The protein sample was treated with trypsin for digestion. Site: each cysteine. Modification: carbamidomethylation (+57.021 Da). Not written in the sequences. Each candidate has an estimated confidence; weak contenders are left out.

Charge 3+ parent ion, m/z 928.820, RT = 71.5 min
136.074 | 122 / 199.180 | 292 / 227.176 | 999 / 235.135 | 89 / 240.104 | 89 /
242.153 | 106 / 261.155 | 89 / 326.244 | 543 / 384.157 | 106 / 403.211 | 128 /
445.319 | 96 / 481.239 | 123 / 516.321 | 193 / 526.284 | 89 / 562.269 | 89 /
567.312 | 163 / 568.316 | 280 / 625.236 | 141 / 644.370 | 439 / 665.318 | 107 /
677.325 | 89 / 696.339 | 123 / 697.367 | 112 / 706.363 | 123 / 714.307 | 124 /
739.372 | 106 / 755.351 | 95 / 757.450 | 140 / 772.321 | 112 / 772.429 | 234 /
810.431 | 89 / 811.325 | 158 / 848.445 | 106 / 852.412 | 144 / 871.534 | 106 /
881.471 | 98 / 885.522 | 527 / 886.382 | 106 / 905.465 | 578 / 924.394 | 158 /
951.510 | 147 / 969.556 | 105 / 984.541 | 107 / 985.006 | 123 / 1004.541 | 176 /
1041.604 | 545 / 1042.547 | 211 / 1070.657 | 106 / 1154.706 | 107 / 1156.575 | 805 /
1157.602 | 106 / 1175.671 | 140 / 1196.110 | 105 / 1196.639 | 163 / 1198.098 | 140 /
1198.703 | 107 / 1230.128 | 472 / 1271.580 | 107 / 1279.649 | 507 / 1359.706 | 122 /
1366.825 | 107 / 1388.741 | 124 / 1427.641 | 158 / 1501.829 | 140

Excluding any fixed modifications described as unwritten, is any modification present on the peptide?
Yes. To be listed: oxidation on M14.

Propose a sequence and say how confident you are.
LLVFPMDGSHWLSM(+15.99)LGVIQQLQQK, high

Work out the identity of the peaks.
199.180	a2
227.176	b2
326.244	b3
516.321	y4
625.236	int PMDGSH
644.370	y5
772.429	y6
885.522	y7
985.006	y17²⁺
1041.604	y9
1042.547	y18²⁺
1154.706	y10
1156.575	y20²⁺
1230.128	y21²⁺
1279.649	y22²⁺
1388.741	y12
1501.829	y13